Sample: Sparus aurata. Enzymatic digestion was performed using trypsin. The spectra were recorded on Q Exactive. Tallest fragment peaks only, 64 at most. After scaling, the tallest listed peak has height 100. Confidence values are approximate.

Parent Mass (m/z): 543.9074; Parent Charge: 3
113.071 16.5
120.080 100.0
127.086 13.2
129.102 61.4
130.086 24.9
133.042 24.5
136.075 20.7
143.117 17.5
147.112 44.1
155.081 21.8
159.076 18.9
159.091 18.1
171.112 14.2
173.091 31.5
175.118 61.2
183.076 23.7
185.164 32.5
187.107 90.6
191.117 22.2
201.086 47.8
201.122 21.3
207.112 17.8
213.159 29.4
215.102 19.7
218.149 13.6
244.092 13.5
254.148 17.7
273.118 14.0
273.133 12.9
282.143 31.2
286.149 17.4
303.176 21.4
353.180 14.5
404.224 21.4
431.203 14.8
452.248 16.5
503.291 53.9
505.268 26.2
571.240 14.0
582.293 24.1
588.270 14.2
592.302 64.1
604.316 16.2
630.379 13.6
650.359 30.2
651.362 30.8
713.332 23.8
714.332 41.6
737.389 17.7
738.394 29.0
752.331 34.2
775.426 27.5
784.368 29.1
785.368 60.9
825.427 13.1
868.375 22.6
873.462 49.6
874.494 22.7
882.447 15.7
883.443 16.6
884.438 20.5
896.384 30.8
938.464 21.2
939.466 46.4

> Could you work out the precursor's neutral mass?
Taking the proton mass 1.00728 off the m/z and then multiplying by 3 gives 1628.700 Da.

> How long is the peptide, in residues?
It has 14 residues.

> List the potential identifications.
ASNWFQGSC(+57.02)STTQR
Match probability: 99%

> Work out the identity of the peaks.
y1 +R at 175.118 | y2 +Q at 303.176 | y3 +T at 404.224 | y4 +T at 505.268 | y5 +S at 592.302 | y6 +C(+57.02) at 752.331 | y8 +GS at 896.384 | b2 +AS at 159.076 | b3 +N at 273.118 | y2-NH3 at 286.149 | Imm-F at 120.080 | Imm-C(cam) at 133.042 | Imm-W at 159.091